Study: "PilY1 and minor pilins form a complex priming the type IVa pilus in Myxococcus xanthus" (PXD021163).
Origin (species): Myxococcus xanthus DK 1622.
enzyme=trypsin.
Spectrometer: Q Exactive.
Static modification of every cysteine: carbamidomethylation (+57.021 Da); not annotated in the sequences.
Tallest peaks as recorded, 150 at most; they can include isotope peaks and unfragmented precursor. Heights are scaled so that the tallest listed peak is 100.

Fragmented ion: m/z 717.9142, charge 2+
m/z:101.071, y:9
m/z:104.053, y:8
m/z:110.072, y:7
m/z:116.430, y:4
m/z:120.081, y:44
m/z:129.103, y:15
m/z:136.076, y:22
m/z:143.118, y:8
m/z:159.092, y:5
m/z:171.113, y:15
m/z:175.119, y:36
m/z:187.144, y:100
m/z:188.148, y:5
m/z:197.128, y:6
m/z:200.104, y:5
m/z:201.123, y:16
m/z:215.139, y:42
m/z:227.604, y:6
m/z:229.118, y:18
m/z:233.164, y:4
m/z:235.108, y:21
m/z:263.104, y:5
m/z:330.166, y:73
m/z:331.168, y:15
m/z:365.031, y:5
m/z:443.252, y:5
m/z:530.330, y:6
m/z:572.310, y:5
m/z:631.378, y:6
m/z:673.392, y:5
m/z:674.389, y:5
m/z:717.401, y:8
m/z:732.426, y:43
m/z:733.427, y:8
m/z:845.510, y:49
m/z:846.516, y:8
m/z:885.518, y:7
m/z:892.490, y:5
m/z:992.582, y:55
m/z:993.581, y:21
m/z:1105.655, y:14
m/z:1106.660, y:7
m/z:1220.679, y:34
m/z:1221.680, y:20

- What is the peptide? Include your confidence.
  TLDLFLTTLLER
Est. probability: 0.99

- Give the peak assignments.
  immonium F at 120.08; y1 at 175.12; a2 at 187.14; a2 M+1 at 188.15; b2-H2O at 197.13; internal LD-CO at 201.12; b2 at 215.14; internal LD at 229.12; b3 at 330.17; b3 M+1 at 331.17; b4 at 443.25; y4 at 530.33; b5-H2O at 572.31; y5 at 631.38; y6 at 732.43; y6 M+1 at 733.43; y7 at 845.51; y7 M+1 at 846.52; y8 at 992.58; y8 M+1 at 993.58; y9 at 1105.66; y9 M+1 at 1106.66; y10 at 1220.68; y10 M+1 at 1221.68

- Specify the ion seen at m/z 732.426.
  m/z: 732.426 | Ion: y6 | Description: the last 6 residues (TTLLER), charge 1+

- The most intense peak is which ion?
  The m/z 187.144 peak is a2, meaning the first 2 residues (TL), charge 1+, minus CO.